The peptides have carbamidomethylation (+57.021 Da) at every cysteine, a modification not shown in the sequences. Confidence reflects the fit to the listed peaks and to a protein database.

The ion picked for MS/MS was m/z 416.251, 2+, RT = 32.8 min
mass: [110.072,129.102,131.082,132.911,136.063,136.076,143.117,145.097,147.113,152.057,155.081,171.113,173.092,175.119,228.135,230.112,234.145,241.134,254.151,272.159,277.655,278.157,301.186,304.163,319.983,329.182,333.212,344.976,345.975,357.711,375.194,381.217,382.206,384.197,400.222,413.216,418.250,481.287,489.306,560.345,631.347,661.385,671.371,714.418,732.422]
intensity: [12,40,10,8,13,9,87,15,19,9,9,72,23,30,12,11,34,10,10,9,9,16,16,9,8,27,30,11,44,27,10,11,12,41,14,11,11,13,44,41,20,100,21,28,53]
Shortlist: {"VATAGVVSK": "confident"}
Modified residues: none | Intensity explained: 67% | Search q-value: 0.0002 | Organism: Saccharomyces cerevisiae
Annotation: 129.102 = y(1)-18 | 143.117 = a(2) | 145.097 = internal-AT-28 | 147.113 = y(1) | 155.081 = internal-AT-18 | 171.113 = b(2) | 173.092 = internal-AT | 228.135 = internal-AGV | 230.112 = internal-TAG | 234.145 = y(2) | 254.151 = b(3)-18 | 272.159 = b(3) | 329.182 = internal-TAGV | 333.212 = y(3) | 357.711 = y(8)-18(2+) | 382.206 = b(5)-18 | 400.222 = b(5) | 489.306 = y(5) | 560.345 = y(6) | 661.385 = y(7) | 714.418 = y(8)-18 | 732.422 = y(8)

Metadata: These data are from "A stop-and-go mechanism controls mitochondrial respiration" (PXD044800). Material from Saccharomyces cerevisiae was analysed. Experimental condition: material: mitochondria. Enzyme: trypsin. Analysis was carried out on Orbitrap Exploris 480.